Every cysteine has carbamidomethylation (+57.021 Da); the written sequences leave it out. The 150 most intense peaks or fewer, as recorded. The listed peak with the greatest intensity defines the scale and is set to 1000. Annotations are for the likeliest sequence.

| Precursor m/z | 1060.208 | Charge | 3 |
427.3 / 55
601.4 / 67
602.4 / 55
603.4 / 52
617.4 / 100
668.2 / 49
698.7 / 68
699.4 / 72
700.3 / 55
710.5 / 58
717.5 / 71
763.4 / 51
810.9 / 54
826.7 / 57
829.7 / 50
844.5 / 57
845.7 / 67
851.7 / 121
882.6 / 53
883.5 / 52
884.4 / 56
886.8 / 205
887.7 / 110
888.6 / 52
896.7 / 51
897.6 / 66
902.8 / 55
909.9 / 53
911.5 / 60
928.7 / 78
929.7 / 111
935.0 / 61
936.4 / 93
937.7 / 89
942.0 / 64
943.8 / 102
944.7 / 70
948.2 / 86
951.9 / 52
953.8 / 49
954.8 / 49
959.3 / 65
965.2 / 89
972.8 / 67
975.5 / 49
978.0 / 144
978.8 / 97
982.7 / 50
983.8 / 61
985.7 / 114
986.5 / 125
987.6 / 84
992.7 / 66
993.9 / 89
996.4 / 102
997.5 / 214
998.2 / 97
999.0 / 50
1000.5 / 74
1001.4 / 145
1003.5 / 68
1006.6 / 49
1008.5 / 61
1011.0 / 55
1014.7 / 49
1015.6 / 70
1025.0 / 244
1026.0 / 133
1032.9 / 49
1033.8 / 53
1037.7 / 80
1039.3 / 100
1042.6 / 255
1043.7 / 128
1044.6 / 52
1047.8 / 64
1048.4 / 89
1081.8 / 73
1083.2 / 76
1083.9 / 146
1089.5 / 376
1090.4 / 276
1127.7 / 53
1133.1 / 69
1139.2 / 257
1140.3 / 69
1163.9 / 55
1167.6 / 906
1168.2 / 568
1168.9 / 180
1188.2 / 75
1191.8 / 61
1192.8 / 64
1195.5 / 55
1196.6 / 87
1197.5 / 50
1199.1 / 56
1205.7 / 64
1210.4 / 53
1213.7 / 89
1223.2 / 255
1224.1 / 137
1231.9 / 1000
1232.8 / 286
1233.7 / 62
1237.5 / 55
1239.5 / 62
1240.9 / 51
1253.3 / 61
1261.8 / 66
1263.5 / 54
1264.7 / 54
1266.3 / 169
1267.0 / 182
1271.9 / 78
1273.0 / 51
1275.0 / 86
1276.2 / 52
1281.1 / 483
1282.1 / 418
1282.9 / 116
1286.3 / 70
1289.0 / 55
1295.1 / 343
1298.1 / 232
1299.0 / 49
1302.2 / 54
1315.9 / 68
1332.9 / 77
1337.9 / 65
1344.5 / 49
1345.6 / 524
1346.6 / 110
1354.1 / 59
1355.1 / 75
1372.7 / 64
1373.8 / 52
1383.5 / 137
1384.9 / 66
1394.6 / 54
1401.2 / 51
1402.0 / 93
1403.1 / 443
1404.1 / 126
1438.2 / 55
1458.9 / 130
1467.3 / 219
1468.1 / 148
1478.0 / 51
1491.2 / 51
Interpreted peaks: 617.4 is b5 | 844.5 is b7 | 851.7 is y16++ | 943.8 is y18++ | 1000.5 is b9 | 1001.4 is y9 | 1025.0 is y19++ | 1139.2 is y21++ | 1167.6 is y22++ | 1231.9 is y23++ | 1281.1 is y24++ | 1345.6 is y25++ | 1403.1 is y26++
Candidate peptides:
* MIENEVQGVEYIAVNTDAQ[+0.9840]ALNLSKAEVK via the M+1 peak (0.85)
PTMs: deamidation on Q19; Explained intensity: 26%; Source protein: Cell division protein FtsZ (ftsZ, P17865); Location: 30-58; Taxon: Bacillus subtilis; Measured neutral mass: 3177.602 Da (M+1 peak); Stretches of unproven order: M1-E3, I12-A13, V14-A20, L21-K29

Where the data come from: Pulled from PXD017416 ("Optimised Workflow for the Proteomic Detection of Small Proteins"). The biological source of the sample is Bacillus subtilis subsp. subtilis str. 168. Proteolysis: trypsin. Fragmented by CID. Fragment masses are of low resolution, good to about 0.5 m/z.